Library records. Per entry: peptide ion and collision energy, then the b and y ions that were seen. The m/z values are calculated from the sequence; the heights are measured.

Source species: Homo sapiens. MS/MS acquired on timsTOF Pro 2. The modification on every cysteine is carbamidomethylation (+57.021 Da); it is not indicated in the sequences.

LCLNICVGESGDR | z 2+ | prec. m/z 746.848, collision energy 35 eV
pk 274.1220 83.20 b(2)
pk 347.1674 26.22 y(3)
pk 387.2061 42.63 b(3)
pk 434.1994 47.53 y(4)
pk 501.2490 72.95 b(4)
pk 563.2420 27.88 y(5)
pk 614.3331 33.20 b(5)
pk 620.2634 76.22 y(6)
pk 719.3318 43.85 y(7)
pk 774.3637 9.84 b(6)
pk 873.4321 24.18 b(7)
pk 879.3625 100.00 y(8)
pk 992.4466 38.94 y(9)
pk 1106.4895 36.89 y(10)
pk 1203.5497 23.77 b(11)
pk 1219.5736 34.01 y(11)

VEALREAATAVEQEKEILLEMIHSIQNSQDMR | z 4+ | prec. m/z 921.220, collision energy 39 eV
pk 306.1594 36.21 y(2)
pk 421.1864 49.15 y(3)
pk 471.2562 61.23 b(9) 2+
pk 608.2804 30.18 y(10) 2+
pk 698.3832 75.00 b(6)
pk 730.3427 68.12 y(12) 2+
pk 750.3199 45.68 y(6)
pk 794.8640 58.64 y(13) 2+
pk 840.4574 56.05 b(8)
pk 877.9496 59.47 b(16) 2+
pk 878.3785 50.88 y(7)
pk 991.0337 80.18 b(18) 2+
pk 991.4626 86.23 y(8)
pk 1078.4946 45.68 y(9)
pk 1111.6106 49.15 b(11)
pk 1112.0970 49.15 b(20) 2+
pk 1157.5801 60.35 y(19) 2+
pk 1177.6172 17.24 b(21) 2+
pk 1215.5535 65.53 y(10)
pk 1221.6094 100.00 y(20) 2+
pk 1286.1307 63.77 y(21) 2+

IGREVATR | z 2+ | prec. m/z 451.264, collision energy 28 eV
pk 276.1666 31.30 y(2)
pk 347.2037 45.41 y(3)
pk 446.2722 56.45 y(4)
pk 456.2565 55.22 b(4)
pk 555.3250 100.00 b(5)
pk 575.3148 84.03 y(5)
pk 626.3621 62.60 b(6)
pk 727.4097 44.78 b(7)
pk 788.4373 25.15 y(7)

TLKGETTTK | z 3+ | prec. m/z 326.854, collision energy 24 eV
pk 248.1605 38.65 y(2)
pk 349.2082 25.00 y(3)
pk 400.2554 32.40 b(4)
pk 450.2558 31.81 y(4)
pk 579.2985 31.25 y(5)
pk 630.3457 11.93 b(6)
pk 636.3199 100.00 y(6)
pk 764.4149 63.62 y(7)

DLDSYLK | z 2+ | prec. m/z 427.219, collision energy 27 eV
pk 260.1969 31.30 y(2)
pk 344.1452 21.96 b(3)
pk 423.2602 29.44 y(3)
pk 510.2922 41.58 y(4)
pk 625.3192 100.00 y(5)
pk 738.4033 25.24 y(6)

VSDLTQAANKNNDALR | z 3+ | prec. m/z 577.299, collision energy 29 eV
pk 302.1347 71.92 b(3)
pk 359.2401 51.76 y(3)
pk 415.2187 7.89 b(4)
pk 508.2676 50.88 y(9) 2+
pk 543.7861 100.00 y(10) 2+
pk 588.3100 48.24 y(5)
pk 607.8154 89.45 y(11) 2+
pk 644.3250 50.88 b(6)
pk 658.3393 78.96 y(12) 2+
pk 686.3286 56.15 b(13) 2+
pk 702.3529 58.79 y(6)
pk 714.8813 91.21 y(13) 2+
pk 772.3948 68.41 y(14) 2+
pk 786.3992 28.96 b(8)
pk 815.9108 42.11 y(15) 2+
pk 830.4479 51.76 y(7)
pk 944.4908 41.24 y(8)
pk 1015.5280 41.24 y(9)
pk 1086.5651 64.89 y(10)
pk 1214.6237 71.04 y(11)
pk 1315.6713 57.03 y(12)

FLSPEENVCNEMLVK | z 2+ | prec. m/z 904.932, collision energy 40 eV
pk 261.1598 46.73 b(2)
pk 348.1918 100.00 b(3)
pk 490.3058 83.69 y(4)
pk 574.2871 50.00 b(5)
pk 703.3297 47.83 b(6)
pk 733.3913 10.87 y(6)
pk 893.4219 67.38 y(7)
pk 992.4904 59.77 y(8)
pk 1106.5333 56.54 y(9)
pk 1235.5759 41.31 y(10)
pk 1364.6184 78.27 y(11)
pk 1461.6713 60.89 y(12)

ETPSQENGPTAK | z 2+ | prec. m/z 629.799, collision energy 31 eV
pk 416.2504 39.99 y(4)
pk 473.2718 70.02 y(5)
pk 543.2409 33.74 b(5)
pk 587.3148 78.76 y(6)
pk 716.3574 100.00 y(7)
pk 786.3264 36.25 b(7)
pk 843.3479 63.77 b(8)
pk 844.4159 41.26 y(8)
pk 931.4479 87.50 y(9)
pk 1028.5007 91.26 y(10)

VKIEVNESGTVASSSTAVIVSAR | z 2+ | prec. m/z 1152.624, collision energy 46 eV
pk 228.1707 57.76 b(2)
pk 333.1881 34.45 y(3)
pk 545.3406 100.00 y(5)
pk 569.3657 39.99 b(5)
pk 715.4461 89.99 y(7)
pk 812.4512 68.90 b(7)
pk 816.4938 48.88 y(8)
pk 899.4833 77.78 b(8)
pk 903.5258 72.22 y(9)
pk 990.5579 27.78 y(10)
pk 1077.5898 38.89 y(11)
pk 1148.6270 21.11 y(12)
pk 1156.6208 48.88 b(11)
pk 1247.6954 51.12 y(13)
pk 1314.6899 48.88 b(13)
pk 1492.7965 32.23 y(16)

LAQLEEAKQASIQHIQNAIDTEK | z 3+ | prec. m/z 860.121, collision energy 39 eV
pk 313.1870 42.48 b(3)
pk 377.2031 68.16 y(3)
pk 492.2300 24.78 y(4)
pk 541.7957 75.24 b(10) 2+
pk 555.3137 48.68 b(5)
pk 584.8015 100.00 y(10) 2+
pk 585.3117 35.40 b(11) 2+
pk 605.3141 61.96 y(5)
pk 648.8307 83.20 y(11) 2+
pk 705.3728 98.24 y(12) 2+
pk 790.3941 17.70 y(7)
pk 883.4883 27.44 b(8)
pk 918.4527 41.60 y(8)
pk 948.0027 50.44 y(17) 2+
pk 952.0052 46.02 b(17) 2+
pk 987.5238 92.92 b(18) 2+
pk 1012.5240 42.48 y(18) 2+
pk 1077.0453 55.76 y(19) 2+
pk 1101.5793 12.39 b(20) 2+
pk 1168.5957 61.08 y(10)
pk 1197.6166 93.80 y(21) 2+
pk 1233.1351 7.97 y(22) 2+
pk 1282.7002 24.78 b(12)

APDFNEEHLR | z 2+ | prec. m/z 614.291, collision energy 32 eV
pk 425.2619 53.22 y(3)
pk 431.1925 100.00 b(4)
pk 554.3045 47.58 y(4)
pk 683.3471 42.75 y(5)
pk 797.3900 71.78 y(6)
pk 803.3206 8.87 b(7)
pk 944.4584 38.72 y(7)
pk 1053.4636 60.50 b(9)
pk 1059.4854 62.89 y(8)
pk 1156.5382 47.58 y(9)

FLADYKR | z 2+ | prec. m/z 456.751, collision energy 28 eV
pk 261.1598 3.10 b(2)
pk 303.2139 2.29 y(2)
pk 332.1969 3.52 b(3)
pk 466.2773 23.27 y(3)
pk 581.3042 18.01 y(4)
pk 652.3413 100.00 y(5)
pk 765.4254 31.25 y(6)

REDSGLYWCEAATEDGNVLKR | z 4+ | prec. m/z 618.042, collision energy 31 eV
pk 303.2139 30.00 y(2)
pk 401.1779 23.33 b(3)
pk 401.2325 35.42 y(7) 2+
pk 416.2980 25.83 y(3)
pk 465.7538 45.00 y(8) 2+
pk 488.2100 24.58 b(4)
pk 504.2327 45.41 b(8) 2+
pk 515.3664 31.67 y(4)
pk 516.2776 70.41 y(9) 2+
pk 545.2314 84.57 b(5)
pk 551.7962 54.15 y(10) 2+
pk 587.3148 21.67 y(11) 2+
pk 629.4093 12.50 y(5)
pk 651.8361 34.16 y(12) 2+
pk 658.3155 88.77 b(6)
pk 686.4308 45.41 y(6)
pk 731.8514 45.41 y(13) 2+
pk 801.4577 30.83 y(7)
pk 821.3788 100.00 b(7)
pk 824.8911 22.08 y(14) 2+
pk 906.4227 31.25 y(15) 2+
pk 930.5003 26.66 y(8)
pk 1007.4581 12.08 b(8)
pk 1031.5480 25.00 y(9)
pk 1102.5851 32.50 y(10)
pk 1167.4888 26.25 b(9)
pk 1173.6222 27.91 y(11)
pk 1296.5314 30.00 b(10)
pk 1302.6648 13.75 y(12)
pk 1462.6954 20.42 y(13)

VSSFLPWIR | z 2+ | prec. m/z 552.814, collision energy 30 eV
pk 474.2823 7.14 y(3)
pk 534.2922 58.59 b(5)
pk 571.3351 100.00 y(4)
pk 684.4191 90.72 y(5)
pk 831.4875 47.14 y(6)
pk 918.5196 24.28 y(7)
pk 1005.5516 83.59 y(8)